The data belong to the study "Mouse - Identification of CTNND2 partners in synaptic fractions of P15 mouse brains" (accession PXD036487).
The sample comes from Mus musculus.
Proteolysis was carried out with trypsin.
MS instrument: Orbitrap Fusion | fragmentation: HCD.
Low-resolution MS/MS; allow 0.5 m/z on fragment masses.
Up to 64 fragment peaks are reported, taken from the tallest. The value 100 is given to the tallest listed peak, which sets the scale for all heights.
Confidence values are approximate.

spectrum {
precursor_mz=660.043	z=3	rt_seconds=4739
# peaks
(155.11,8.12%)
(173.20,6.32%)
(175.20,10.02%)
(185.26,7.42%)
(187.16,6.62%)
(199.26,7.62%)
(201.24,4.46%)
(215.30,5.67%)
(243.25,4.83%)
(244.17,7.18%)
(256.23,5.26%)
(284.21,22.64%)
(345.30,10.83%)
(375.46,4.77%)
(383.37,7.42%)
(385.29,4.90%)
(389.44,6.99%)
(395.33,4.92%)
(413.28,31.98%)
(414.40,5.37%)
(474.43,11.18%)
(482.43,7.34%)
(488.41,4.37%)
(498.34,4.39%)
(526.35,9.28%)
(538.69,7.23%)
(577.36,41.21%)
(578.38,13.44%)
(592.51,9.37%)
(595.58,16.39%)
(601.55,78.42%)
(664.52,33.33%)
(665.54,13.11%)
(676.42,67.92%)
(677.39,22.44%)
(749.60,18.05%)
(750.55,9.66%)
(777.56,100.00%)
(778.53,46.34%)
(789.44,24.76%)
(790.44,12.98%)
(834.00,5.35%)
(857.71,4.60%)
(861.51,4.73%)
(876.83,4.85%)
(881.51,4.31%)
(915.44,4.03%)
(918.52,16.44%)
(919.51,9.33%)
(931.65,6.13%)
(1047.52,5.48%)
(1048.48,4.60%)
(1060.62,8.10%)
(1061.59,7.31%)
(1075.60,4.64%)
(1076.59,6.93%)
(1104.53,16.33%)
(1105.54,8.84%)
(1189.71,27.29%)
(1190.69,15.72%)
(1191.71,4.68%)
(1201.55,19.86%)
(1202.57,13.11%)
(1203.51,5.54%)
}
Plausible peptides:
#1 ILRPALLPGEEIVCEGLR | 0.99
Formula: C88H152N24O25S
Theoretical neutral mass: 1977.1081 Da
Intensity explained: 77%
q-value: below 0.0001
Peak annotations:
175.20  y1
345.30  y3
173.20  y3++
474.43  y4
577.36  y5
676.42  y6
789.44  y7
395.33  y7++
918.52  y8
1047.52  y9
1104.53  y10
1201.55  y11
601.55  y11++
383.37  b3
664.52  b6
777.56  b7
389.44  b7++
931.65  b9
1060.62  b10
1189.71  b11
595.58  b11++
592.51  y11-H2O++
857.71  b8-NH3
199.26  a2
749.60  a7
578.38  y5 iso1
665.54  b6 iso1
677.39  y6 iso1
778.53  b7 iso1
790.44  y7 iso1
919.51  y8 iso1
1048.48  y9 iso1
1105.54  y10 iso1
1190.69  b11 iso1
1202.57  y11 iso1